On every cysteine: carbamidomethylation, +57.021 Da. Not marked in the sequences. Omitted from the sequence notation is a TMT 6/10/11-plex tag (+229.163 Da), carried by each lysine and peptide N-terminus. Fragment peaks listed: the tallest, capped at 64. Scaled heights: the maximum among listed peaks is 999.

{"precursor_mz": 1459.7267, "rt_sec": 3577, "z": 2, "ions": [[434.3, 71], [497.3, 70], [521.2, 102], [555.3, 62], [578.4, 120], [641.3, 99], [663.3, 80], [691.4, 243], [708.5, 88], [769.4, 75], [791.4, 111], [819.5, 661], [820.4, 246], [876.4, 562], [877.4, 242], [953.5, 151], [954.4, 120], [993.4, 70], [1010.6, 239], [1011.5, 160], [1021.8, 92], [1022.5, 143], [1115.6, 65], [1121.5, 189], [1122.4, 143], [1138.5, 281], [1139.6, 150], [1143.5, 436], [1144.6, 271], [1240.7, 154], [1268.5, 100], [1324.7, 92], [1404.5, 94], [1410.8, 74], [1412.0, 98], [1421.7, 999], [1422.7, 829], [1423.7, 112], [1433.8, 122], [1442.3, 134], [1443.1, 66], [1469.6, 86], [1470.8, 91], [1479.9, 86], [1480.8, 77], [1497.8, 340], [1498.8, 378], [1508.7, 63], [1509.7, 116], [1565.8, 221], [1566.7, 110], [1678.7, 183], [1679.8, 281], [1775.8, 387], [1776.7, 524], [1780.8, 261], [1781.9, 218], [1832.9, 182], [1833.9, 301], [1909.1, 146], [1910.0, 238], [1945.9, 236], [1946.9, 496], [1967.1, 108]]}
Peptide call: GFSGLQGPP[Oxidation]GPP[Oxidation]GSPGEQGPSGASGPAGPR
Estimated confidence: moderate, 70%
Explained peaks: 1421.7: y16+; 1422.7: y16+ 13C; 819.5: b6+; 876.4: b7+; 1776.7: y20+ 13C; 1143.5: b10+; 1775.8: y20+; 1498.8: b14+ 13C; 1497.8: b14+; 1138.5: y13+; 1144.6: b10+ 13C; 1780.8: b17+; 820.4: b6+ 13C; 691.4: b5+; 877.4: b7+ 13C; 1010.6: y12+; 1945.9: y22+; 1565.8: y18+; 1781.9: b17+ 13C; 1121.5: y13-NH3+; 1678.7: y19+; 1832.9: y21+; 1011.5: y12+ 13C; 1240.7: b11+; 953.5: y11+; 1139.6: y13+ 13C; 1909.1: b18+; 1122.4: y13-NH3+ 13C; 578.4: b4+; 791.4: a6+; 1566.7: y18+ 13C; 521.2: b3+; 641.3: y7+; 1324.7: y15+; 1469.6: a14+; 663.3: a5+; 769.4: y9+; 1410.8: b13+; 434.3: b2+; 993.4: y12-NH3+; 497.3: y5+; 1115.6: a10+; 1508.7: y17+

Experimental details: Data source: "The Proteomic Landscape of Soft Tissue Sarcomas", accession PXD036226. The origin of the sample is Homo sapiens. The enzyme used for digestion was trypsin. Acquisition details: instrument Orbitrap Fusion Lumos, fragmentation CID. Fragment tolerance: 0.5 m/z.